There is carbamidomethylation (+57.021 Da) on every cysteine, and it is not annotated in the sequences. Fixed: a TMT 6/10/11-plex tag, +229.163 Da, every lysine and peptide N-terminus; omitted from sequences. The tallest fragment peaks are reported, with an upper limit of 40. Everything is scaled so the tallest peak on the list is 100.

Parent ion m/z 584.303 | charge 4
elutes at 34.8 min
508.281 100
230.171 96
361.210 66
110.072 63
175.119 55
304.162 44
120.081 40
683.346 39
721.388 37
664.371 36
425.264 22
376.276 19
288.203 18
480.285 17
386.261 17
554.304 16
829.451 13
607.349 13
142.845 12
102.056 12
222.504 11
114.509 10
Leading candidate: MFVGGIKEDTDEEHLR
Posterior probability: 90%
Modifications: only the fixed ones | Calculated monoisotopic mass: 2333.2091 Da | Matched intensity: 83% | Bonds covered: 10 of 15 | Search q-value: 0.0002 | Taxon: Danio rerio
Assignments:
- 508.281: b2
- 230.171: whole tag
- 361.210: b1
- 110.072: imm H
- 175.119: y1
- 120.081: imm F
- 683.346: y5
- 721.388: b5
- 664.371: b4
- 425.264: y3
- 288.203: y2
- 480.285: a2
- 554.304: y4
- 607.349: b3
- 102.056: imm E

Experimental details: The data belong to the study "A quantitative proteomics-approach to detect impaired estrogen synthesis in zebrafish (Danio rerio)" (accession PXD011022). The sample originates from Danio rerio. Recorded for this sample: material: testis; time: 21 days exposure. Proteins were subjected to digestion with trypsin. Instrument used: Q Exactive.